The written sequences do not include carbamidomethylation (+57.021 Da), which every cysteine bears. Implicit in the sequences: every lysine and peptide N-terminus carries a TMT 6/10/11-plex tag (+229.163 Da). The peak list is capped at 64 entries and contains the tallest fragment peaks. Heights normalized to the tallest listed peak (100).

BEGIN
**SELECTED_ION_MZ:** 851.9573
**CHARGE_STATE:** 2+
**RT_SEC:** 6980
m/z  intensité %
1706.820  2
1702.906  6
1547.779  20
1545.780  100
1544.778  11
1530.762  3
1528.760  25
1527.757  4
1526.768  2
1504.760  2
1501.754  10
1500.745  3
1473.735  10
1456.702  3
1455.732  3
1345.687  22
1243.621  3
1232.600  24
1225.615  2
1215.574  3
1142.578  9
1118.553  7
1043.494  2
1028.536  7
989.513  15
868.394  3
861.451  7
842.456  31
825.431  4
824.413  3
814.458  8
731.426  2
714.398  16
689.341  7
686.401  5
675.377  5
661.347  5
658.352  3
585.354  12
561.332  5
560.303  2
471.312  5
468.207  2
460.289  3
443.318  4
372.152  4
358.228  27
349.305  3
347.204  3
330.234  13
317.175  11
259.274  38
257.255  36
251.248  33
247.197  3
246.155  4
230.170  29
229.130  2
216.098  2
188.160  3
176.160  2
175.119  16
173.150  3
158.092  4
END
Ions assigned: 158.092 is y1-17 | 175.119 is y1 | 229.130 is y2-17 | 230.170 is intact tag | 246.155 is y2 | 330.234 is a1 | 347.204 is y3 | 358.228 is b1 | 372.152 is internal NEQ | 443.318 is a2 | 460.289 is y4 | 471.312 is b2 | 561.332 is y5 | 585.354 is b3 | 658.352 is y6-17 | 675.377 is y6 | 686.401 is a4 | 714.398 is b4 | 814.458 is a5 | 825.431 is b5-17 | 842.456 is b5 | 861.451 is y7 | 989.513 is y8 | 1028.536 is b6 | 1118.553 is y9 | 1142.578 is b7 | 1215.574 is y10-17 | 1225.615 is b8-18 | 1232.600 is y10 | 1243.621 is b8 | 1345.687 is y11 | 1702.906 is precursor
Leading candidate: QINEQWNTLTAR
Est. probability: 99%
Not ruled out: none
Modifications: only the fixed ones | Molecular formula: C71[13C]4H120N21[15N]O23 | Calculated monoisotopic mass: 1701.9001 Da | Precursor mass error: -0.0 ppm | Intensity explained: 46% | Cleavages seen: 11 of 11 | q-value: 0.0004 | From protein: Spectrin alpha (MGAL_10B045158, A0A8B6D810) | Residues: 1275-1286 | Species: Mytilus galloprovincialis | Neutral mass: 1701.900 Da | Residues whose order the peaks leave open: none

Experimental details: Sample species: Mytilus galloprovincialis. The peptides result from digestion with trypsin. Instrument = LTQ Orbitrap Elite.